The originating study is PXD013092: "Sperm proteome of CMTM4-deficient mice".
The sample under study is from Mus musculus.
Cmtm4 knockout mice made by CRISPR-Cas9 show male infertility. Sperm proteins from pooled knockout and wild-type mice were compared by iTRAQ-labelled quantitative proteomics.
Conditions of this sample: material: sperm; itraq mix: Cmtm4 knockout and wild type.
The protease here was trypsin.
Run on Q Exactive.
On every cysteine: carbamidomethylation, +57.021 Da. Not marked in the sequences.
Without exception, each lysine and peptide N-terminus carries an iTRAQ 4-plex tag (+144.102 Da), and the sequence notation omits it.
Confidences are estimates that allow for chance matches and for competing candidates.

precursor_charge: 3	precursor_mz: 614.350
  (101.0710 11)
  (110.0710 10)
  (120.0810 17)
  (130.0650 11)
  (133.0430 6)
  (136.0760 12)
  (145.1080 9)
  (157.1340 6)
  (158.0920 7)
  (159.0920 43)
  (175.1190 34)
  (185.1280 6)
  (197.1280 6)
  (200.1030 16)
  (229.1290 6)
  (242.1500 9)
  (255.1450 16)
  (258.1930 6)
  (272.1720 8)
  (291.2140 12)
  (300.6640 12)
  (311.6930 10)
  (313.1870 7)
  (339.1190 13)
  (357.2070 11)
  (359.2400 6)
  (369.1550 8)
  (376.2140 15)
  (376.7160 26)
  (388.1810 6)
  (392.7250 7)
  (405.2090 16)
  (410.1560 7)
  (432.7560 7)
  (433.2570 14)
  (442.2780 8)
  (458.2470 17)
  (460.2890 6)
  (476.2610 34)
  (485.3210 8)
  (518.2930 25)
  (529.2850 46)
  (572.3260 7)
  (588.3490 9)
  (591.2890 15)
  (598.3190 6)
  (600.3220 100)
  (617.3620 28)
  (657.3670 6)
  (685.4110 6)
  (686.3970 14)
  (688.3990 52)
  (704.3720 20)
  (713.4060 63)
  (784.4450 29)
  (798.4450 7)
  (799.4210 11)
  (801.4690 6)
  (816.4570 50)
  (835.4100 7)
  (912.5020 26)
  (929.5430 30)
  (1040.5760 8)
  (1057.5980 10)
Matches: {"QGQAALAQLQAVLTER": "near certain"}
PTMs: only the fixed ones
Formula: C76[13C]3H137N24[15N]O25
Monoisotopic mass: 1840.0288 Da
Cleavages seen: 12 of 15
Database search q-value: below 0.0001
Source protein: Tubulin-specific chaperone C (Tbcc, Q8VCN9)
Precursor neutral mass: 1840.028 Da
Annotation: b5 (600.3220) | b6 (713.4060) | y6 (688.3990) | y7 (816.4570) | b4 (529.2850) | y1 (175.1190) | y8 (929.5430) | b7 (784.4450) | y5 (617.3620) | b8 (912.5020) | y4 (518.2930) | b3 (458.2470) | int. QA (200.1030) | y3 (405.2090) | Q immonium (101.0710) | y9 (1057.5980) | tag ion (145.1080) | int. QL (242.1500) | y9-17 (1040.5760) | int. LAQ (313.1870) | y7-18 (798.4450) | y1-17 (158.0920) | a5 (572.3260) | a6 (685.4110) | y3-17 (388.1810) | int. AL (185.1280) | int. AL-28 (157.1340)